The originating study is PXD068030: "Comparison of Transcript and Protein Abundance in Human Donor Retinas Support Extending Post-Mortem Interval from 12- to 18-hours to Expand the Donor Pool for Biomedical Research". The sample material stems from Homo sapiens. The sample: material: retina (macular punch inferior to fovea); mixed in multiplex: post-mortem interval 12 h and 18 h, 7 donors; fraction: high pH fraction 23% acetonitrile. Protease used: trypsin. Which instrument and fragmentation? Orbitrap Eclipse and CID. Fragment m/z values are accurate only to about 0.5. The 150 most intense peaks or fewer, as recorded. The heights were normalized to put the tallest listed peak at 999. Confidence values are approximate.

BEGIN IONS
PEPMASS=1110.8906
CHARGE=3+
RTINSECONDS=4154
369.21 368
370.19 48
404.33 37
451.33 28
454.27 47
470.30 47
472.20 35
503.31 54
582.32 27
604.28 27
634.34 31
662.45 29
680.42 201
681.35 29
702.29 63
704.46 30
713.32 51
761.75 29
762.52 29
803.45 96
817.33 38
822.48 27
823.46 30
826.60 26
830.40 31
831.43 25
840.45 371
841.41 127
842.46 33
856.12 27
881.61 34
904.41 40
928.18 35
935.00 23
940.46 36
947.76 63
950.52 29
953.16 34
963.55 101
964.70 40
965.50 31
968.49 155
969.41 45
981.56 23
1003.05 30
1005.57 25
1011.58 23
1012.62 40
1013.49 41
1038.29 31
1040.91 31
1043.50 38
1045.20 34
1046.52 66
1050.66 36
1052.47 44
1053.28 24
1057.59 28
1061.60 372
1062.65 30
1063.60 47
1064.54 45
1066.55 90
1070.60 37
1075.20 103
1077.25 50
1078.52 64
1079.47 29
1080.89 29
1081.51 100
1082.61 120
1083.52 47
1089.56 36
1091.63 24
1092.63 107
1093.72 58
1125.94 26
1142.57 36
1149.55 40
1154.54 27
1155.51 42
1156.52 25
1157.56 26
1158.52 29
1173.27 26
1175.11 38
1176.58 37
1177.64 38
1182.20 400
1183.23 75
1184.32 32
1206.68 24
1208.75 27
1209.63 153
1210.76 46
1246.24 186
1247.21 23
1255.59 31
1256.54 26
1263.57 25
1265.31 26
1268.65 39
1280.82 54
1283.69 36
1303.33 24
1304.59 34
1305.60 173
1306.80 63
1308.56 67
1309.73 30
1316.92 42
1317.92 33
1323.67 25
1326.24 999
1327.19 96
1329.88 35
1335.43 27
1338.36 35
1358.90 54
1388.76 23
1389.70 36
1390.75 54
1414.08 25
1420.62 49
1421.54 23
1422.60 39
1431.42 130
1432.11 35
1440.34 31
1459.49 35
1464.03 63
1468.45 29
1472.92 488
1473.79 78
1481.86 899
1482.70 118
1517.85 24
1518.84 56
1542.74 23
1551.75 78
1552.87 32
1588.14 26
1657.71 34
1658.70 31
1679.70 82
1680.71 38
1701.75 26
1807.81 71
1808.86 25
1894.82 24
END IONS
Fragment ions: y3 369.21; y4 470.30; y6 680.42; y7 840.45; y8 968.49; y9 1081.51; y10 1209.63; y17(2+) 1013.49; b1 404.33; b2 503.31; b4 704.46; b5 803.45; b6 963.55; b7 1092.63; b8 1149.55; b9 1206.68; b11 1420.62; b12 1551.75; b13 1679.70; b14 1807.81; b15 1894.82; b17(2+) 1061.60; b19(2+) 1182.20; b20(2+) 1246.24; b21(2+) 1326.24; b23(2+) 1431.42; b24(2+) 1481.86; y8-18 950.52; y19-18(2+) 1082.61; b24-18(2+) 1472.92; y3 isotope 370.19; y6 isotope 681.35; y7 isotope 841.41; b6 isotope 964.70; y8 isotope 969.41; b7 isotope 1093.72; y10 isotope 1210.76; b11 isotope 1421.54; b12 isotope 1552.87; b13 isotope 1680.71; b14 isotope 1808.86
Best match: [TMTpro]-VVSNVC[Carbamidomethyl]EGGVDMQQSQVQLQC[Carbamidomethyl]PLTPPR
Assignment confidence: 99%
PTMs: a TMTpro tag on the N-terminus, carbamidomethylation on C6 and carbamidomethylation on C21; Monoisotopic mass: 3329.6491 Da; Precursor mass error: +0.3 ppm; Matched intensity: 60%; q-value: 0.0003; Protein match: VPS10 domain-containing receptor SorCS2 (SORCS2, Q96PQ0); Residues: 755-781; Taxon: Homo sapiens; Residues whose order the peaks leave open: S3-N4, Q16-V17, P22-L23, P25-R27